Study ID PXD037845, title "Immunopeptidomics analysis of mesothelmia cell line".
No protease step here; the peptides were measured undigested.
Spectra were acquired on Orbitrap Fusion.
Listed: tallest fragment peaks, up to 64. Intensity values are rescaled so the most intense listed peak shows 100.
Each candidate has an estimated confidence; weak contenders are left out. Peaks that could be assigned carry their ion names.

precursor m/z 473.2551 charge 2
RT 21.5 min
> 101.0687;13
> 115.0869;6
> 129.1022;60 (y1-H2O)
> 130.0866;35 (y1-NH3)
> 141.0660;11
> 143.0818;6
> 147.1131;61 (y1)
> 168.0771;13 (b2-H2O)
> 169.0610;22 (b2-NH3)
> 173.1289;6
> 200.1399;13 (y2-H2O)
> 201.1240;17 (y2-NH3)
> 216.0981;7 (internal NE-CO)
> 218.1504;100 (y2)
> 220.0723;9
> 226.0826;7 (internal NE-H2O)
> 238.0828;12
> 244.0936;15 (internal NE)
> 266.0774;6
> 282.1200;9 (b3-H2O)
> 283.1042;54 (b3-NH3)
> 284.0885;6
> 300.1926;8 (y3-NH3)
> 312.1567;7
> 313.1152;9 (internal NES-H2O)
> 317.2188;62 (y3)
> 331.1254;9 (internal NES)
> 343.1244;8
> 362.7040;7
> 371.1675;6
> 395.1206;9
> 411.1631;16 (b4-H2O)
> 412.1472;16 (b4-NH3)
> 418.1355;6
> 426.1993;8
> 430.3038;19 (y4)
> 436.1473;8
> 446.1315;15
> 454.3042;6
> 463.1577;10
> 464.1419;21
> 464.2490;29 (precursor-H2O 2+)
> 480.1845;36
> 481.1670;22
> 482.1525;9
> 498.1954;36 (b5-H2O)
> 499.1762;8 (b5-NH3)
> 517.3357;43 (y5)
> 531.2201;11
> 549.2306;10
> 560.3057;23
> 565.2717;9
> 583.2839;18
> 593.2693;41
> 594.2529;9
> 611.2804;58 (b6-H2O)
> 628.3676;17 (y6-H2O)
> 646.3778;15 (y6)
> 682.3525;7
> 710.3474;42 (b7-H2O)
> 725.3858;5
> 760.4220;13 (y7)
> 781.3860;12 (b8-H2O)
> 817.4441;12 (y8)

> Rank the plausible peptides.
QGNESIVAK
Confidence: 99%

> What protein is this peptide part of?
Rac GTPase-activating protein 1 (RACGAP1, Q9H0H5), residues 210 to 218.

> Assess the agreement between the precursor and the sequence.
Expected m/z 473.2536; deviation +3.1 ppm.